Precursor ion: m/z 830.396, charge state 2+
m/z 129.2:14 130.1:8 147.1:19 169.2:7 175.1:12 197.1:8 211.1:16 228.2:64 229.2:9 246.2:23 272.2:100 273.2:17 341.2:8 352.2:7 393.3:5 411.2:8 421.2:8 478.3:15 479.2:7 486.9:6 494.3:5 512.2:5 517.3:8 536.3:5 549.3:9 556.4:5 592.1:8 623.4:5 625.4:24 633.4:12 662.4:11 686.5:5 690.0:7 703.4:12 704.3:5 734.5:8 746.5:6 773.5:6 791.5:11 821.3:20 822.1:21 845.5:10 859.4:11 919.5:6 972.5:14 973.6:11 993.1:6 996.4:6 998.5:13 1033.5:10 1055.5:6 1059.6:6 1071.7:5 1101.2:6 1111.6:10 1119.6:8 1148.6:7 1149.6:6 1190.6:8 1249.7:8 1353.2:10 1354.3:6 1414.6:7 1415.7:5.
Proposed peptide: [Gln->pyro-Glu]-QGLETDNKELACEVK (99%)
Mods: cyclisation to pyroglutamate on the N-terminus
Calculated monoisotopic mass: 1658.7822 Da
Matched intensity: 47%
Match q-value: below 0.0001
From protein: Myosin-10 (Myh10, Q61879)
Protein positions: 1227-1241
Protein's organism: Mus musculus
Residues the ladder does not order: Q1-G2, C12-E13
Ion assignments: y1 +K = 147.1 | y2 +V = 246.2 | y4 +CE = 478.3 | y5 +A = 549.3 | y6 +L = 662.4 | y7 +E = 791.5 | y8 +K = 919.5 | y9 +N = 1033.5 | y9(2+) = 517.3 | y10 +D = 1148.6 | y11 +T = 1249.7 | y11(2+) = 625.4 | y12(2+) +E = 690.0 | y13(2+) +L = 746.5 | b2 +[Gln->pyro-Glu]-QG = 169.2 | b4 +LE = 411.2 | b5 +T = 512.2 | b9 = 998.5 | b10 +L = 1111.6 | b10(2+) = 556.4 | b11(2+) +A = 592.1 | b13 +CE = 1414.6 | y1-H2O = 129.2 | y2-H2O = 228.2 | y7-H2O = 773.5 | b4-H2O = 393.3 | b5-H2O = 494.3 | prec-H2O(2+) = 821.3 | y10 iso1 = 1149.6 | b13 iso1 = 1415.7

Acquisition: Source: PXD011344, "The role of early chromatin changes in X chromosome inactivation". Organism of origin: Mus musculus. The sample: strain: TX1072 female embryonic stem cell line or derived clone; material: embryonic stem cell nuclear extract; extract: anti-FLAG immunoprecipitation, on-bead digest. The digestion used trypsin. Peptides were fragmented with HCD and the spectra were recorded on Orbitrap Fusion. Fragments were measured at unit resolution, so match them within 0.5 m/z.